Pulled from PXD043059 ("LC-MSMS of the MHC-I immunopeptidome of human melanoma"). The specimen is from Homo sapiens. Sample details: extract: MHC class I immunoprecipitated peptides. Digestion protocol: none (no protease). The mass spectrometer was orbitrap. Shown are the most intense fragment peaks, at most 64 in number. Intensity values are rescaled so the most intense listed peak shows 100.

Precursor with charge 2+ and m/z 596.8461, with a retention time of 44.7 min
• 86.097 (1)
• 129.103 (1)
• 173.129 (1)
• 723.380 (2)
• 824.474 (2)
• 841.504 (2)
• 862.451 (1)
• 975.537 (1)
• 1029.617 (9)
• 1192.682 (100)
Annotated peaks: 723.380 is y7, 841.504 is b8, 862.451 is y8-NH3, 975.537 is y9-NH3, 824.474 is b8-NH3, 173.129 is a2, 1192.682 is p, 86.097 is imm(L/I)
Peptide candidates:
1. SLIRAGSRVAY (60%)